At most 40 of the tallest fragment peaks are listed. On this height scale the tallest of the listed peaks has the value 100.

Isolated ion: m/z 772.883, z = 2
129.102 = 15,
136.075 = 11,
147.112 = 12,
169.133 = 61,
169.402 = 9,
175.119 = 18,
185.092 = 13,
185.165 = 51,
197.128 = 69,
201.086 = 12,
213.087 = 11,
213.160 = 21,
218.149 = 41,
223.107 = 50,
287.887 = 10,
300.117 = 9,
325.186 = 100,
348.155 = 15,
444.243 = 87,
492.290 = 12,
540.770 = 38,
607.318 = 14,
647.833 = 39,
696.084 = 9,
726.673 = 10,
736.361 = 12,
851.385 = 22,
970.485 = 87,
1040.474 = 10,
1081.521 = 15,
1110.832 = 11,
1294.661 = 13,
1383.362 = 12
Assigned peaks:
- 147.112: y1+ +K
- 218.149: y2+ +A
- 444.243: y4+ +PE
- 970.485: y9+
- 1294.661: y12+ +PVQ
- 647.833: y12++
- 348.155: b3+ +SYP
- 129.102: y1-H2O+
- 1081.521: y10-NH3+
- 540.770: y10-H2O++
- 223.107: a2+
- 169.133: PV-CO internal
- 185.092: PD-CO internal
- 197.128: PV internal
- 201.086: EA internal
- 213.087: PD internal
- 325.186: PVQ internal
- 136.075: imm Y
What it could be:
  SYPVQPDNSLPEAK - 90%
Modified residues: none | Molecular formula: C68H105N17O24 | Theoretical neutral mass: 1543.7518 Da | Cleavages seen: 6 of 13 | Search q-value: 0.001 | Source protein: Dynein heavy chain 10, axonemal (TRIADDRAFT_50643, B3S4F7) | Location: 597-610 | Neutral mass: 1543.751 Da | Residues whose order the peaks leave open: S1-Y2, V4-Q5, P6-L10, P11-E12
Looks chimeric with: ETSETM(ox)DEDGFLR (2+), giving y1+ 175.119, y4+ 492.290, y5+ 607.318, y6+ 736.361, y7+ 851.385

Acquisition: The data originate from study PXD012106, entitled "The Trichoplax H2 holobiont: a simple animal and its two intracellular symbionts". Species sampled: Trichoplax sp. H2. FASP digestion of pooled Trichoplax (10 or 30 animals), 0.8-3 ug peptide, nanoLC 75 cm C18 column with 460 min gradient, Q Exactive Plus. Sample conditions: material: whole animals. The sample was digested using trypsin. Fragment ions were generated by HCD.